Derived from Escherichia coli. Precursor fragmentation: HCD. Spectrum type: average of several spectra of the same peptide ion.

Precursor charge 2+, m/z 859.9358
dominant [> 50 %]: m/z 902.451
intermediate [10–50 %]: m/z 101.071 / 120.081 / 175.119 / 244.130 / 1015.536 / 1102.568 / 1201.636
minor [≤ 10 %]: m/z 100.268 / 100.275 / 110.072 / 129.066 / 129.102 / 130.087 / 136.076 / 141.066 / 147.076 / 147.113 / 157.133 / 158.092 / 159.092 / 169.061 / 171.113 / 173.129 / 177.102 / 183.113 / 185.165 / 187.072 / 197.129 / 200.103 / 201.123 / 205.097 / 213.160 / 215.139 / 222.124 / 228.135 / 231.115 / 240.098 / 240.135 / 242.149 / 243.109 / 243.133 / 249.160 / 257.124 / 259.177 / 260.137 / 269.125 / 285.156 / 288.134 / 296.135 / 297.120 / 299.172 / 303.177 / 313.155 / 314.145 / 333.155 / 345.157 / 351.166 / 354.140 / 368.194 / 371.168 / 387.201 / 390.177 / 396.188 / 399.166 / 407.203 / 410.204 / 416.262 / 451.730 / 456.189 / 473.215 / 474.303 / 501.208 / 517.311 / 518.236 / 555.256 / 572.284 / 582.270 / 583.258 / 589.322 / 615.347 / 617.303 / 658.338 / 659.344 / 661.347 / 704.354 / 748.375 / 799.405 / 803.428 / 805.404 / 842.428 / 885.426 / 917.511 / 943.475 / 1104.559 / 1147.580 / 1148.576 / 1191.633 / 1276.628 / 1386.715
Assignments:
- imm. Q, 101.07
- imm. F, 120.08
- internal-GA, 129.07
- y1-NH3, 158.09
- internal-IG, 171.11
- internal-SL-CO, 173.13
- y1, 175.12
- a2, 177.10
- internal-SL-H2O, 183.11
- internal-TI-H2O, 197.13
- internal-SL, 201.12
- b2, 205.10
- internal-TI, 215.14
- internal-QV, 228.14
- internal-IGA, 242.15
- internal-GQG, 243.11
- internal-GQV, 285.16
- y3, 303.18
- internal-QGQ, 314.15
- b3, 333.16
- internal-GQGQ, 371.17
- b4, 390.18
- y4, 416.26
- y9++, 451.73
- b5-NH3, 501.21
- y5, 517.31
- b5, 518.24
- b6, 617.30
- y7, 748.38
- b8-H2O, 799.41
- y8, 805.40
- y9-NH3, 885.43
- y9, 902.45
- y10, 1015.54
- y11, 1102.57
- y12, 1201.64
- y14, 1386.72
Candidates, best first:
1. FGQGQVSLPGGC[Propionamide]TIGAR: very high
Calculated mass: 1717.8570 Da; Explained intensity: 56%; Backbone bonds with an ion: 13 of 16; Source protein: UDP-N-acetylglucosamine 1-carboxyvinyltransferase (murA, P0A749); Protein positions: 104-120; Species: Escherichia coli